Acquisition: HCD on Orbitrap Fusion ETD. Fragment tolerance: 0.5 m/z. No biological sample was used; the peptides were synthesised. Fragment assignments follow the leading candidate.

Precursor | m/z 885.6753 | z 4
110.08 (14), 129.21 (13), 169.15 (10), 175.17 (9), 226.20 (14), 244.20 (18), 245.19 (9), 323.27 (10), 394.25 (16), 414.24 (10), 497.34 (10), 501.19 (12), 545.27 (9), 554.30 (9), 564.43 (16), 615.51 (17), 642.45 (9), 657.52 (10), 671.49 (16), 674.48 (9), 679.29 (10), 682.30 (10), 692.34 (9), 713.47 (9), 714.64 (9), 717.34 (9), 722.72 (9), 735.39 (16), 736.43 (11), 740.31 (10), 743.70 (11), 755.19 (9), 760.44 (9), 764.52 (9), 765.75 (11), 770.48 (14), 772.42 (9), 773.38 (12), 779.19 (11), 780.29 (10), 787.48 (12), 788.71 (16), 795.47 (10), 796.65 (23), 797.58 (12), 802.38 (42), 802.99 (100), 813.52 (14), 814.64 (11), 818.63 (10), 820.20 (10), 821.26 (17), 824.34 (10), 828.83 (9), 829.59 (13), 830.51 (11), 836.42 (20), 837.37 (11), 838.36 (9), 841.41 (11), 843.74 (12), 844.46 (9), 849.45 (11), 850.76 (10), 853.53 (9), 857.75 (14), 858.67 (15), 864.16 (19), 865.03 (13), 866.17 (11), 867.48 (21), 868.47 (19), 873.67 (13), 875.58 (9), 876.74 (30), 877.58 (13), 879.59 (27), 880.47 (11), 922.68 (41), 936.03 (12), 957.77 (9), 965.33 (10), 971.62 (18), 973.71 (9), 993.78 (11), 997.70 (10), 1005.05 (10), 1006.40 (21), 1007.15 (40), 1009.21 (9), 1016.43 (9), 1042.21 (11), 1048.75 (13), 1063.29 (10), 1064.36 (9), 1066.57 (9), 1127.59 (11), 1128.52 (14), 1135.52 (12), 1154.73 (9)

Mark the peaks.
802.38 → y25+++
922.68 → y18++
836.42 → y8
735.39 → y7
110.08 → immonium H
501.19 → y5
1135.52 → b11
1042.21 → y21++
1127.59 → y11
1154.73 → y24++
175.17 → y1

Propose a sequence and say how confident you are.
YEWDAGDVGAAPPGAAPAPGIFSSQPGHTPHPAASR, 99%